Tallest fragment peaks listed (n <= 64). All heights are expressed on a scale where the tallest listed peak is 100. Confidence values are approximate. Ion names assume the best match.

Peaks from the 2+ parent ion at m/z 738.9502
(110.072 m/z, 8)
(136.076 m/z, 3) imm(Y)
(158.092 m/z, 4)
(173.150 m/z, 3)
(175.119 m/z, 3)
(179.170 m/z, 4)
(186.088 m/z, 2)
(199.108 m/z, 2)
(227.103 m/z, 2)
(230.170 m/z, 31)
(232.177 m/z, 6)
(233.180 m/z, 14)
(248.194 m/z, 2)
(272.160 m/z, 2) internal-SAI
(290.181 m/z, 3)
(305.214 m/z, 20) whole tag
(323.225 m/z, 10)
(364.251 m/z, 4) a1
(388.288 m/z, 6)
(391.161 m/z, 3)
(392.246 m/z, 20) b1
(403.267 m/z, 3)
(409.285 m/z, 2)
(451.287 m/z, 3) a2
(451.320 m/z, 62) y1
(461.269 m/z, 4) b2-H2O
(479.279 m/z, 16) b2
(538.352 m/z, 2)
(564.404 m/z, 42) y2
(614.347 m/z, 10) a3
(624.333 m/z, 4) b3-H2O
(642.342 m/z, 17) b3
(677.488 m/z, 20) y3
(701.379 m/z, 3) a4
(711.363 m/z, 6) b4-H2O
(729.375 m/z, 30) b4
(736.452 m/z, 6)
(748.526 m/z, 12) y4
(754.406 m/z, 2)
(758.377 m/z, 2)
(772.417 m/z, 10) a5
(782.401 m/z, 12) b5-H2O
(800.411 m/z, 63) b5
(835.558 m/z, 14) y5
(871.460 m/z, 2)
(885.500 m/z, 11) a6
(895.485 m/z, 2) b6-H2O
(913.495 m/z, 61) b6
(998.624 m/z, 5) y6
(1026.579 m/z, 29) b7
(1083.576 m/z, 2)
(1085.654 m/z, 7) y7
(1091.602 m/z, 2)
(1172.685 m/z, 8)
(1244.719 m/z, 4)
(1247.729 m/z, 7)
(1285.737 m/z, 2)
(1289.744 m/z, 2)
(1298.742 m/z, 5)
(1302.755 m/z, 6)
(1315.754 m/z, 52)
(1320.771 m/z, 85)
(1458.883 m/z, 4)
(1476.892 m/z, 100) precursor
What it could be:
- [TMTpro]-SSYSAIIK[TMTpro]	99%
Elemental formula: C55[13C]14H115N11[15N]4O19; Error: +0.9 ppm; Share of listed intensity explained: 67%; Organism: Python bivittatus; Precursor neutral mass: 1475.886 Da; Residues the ladder does not order: none

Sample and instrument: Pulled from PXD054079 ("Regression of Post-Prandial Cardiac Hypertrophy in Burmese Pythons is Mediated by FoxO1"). The sample was prepared from Python bivittatus. Recorded for this sample: material: heart ventricle tissue; mixed: pooled feeding timepoints (TMT multiplex). The proteins underwent trypsin digestion. Spectrometer: Q Exactive HF-X. Multiply charged fragments may be listed at their singly charged m/z, since the data were charge-deconvoluted.